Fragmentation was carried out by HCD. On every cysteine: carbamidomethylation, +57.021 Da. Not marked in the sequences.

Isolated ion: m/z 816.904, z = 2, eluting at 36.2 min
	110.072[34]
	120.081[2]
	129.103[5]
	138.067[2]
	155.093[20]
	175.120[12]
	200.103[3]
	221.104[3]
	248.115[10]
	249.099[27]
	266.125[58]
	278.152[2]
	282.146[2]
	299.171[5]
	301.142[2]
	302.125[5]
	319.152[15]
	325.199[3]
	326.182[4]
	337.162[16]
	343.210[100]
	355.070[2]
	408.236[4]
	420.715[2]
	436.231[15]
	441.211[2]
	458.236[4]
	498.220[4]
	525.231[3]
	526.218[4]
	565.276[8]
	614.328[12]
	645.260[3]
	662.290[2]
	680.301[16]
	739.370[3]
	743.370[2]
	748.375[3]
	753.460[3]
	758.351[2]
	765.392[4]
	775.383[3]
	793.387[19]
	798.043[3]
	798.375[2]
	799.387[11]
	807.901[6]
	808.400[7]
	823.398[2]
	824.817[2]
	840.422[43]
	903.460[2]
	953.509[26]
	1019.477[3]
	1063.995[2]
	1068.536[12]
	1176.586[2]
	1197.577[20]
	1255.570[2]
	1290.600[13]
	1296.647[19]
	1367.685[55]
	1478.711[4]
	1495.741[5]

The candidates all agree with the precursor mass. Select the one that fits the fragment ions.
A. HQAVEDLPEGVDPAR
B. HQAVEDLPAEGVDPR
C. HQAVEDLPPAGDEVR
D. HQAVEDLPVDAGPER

A; HQAVEDLPEGVDPAR.

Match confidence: very high, 99%
Marked peaks:
- 110.07: immonium H
- 175.12: y1
- 200.10: int. QA
- 248.12: b2-H2O
- 249.10: b2-NH3
- 266.13: b2
- 299.17: int. QAV
- 319.15: b3-H2O
- 325.20: y3-H2O
- 326.18: y3-NH3
- 337.16: b3
- 343.21: y3
- 408.24: a4
- 420.72: y8 2+
- 436.23: b4
- 441.21: y4-NH3
- 458.24: y4
- 498.22: int. PEGVD
- 565.28: b5
- 614.33: y6
- 662.29: b6-H2O
- 680.30: b6
- 739.37: y14-H2O 2+
- 743.37: y7
- 748.38: y14 2+
- 765.39: a7
- 793.39: b7
- 807.90: p-H2O 2+
- 808.40: p-H2O 2+ isotope
- 823.40: y8-NH3
- 840.42: y8
- 953.51: y9
- 1019.48: b9
- 1068.54: y10
- 1197.58: y11
- 1290.60: b12
- 1296.65: y12
- 1367.69: y13
- 1478.71: y14-NH3
- 1495.74: y14